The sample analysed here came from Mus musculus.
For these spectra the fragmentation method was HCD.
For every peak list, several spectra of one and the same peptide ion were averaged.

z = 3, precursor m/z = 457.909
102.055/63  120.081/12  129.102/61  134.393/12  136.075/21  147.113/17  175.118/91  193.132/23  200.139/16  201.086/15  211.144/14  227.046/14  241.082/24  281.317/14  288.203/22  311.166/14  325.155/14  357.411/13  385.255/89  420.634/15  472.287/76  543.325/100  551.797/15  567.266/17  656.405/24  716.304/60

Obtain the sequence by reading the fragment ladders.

In neutral form, the 3+ precursor at m/z 457.909 has a mass of 1370.705 Da.

y series (read from the C-terminus; start 19.018, water plus a proton):
y1 175.118: +156.100 = R
y2 288.203: +113.085 = L/I
y3 385.255: +97.052 = P
y4 472.287: +87.032 = S
y5 543.325: +71.038 = A
y6 656.405: +113.080 = L/I
Delta (MH+ - last y): 715.31 = a gap that this step does not resolve

b ions, from the N-terminus, starting at a proton (1.007):
b2 200.139: +199.132 = perhaps A + K (order unknown)
b ion 716.304: +516.165 = a gap that this step does not resolve

So far the sequence reads [199.132 Da][516.165 Da]LASPLR, with masses in place of the unread parts. L stands for leucine or isoleucine, which have the same mass.

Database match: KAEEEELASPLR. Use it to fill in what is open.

KA weighs 199.132, for the gap of 199.132.
EEEE weighs 516.170, for the gap of 516.165.
The whole peptide comes to 1370.704 Da, against 1370.705 measured.

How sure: 99%
Matched peaks: 543.325 = y5, 175.118 = y1, 385.255 = y3, 472.287 = y4, 102.055 = Imm-E, 716.304 = b6, 656.405 = y6, 193.132 = y3^2, 288.203 = y2, 200.139 = b2, 201.086 = int AE, 211.144 = int PL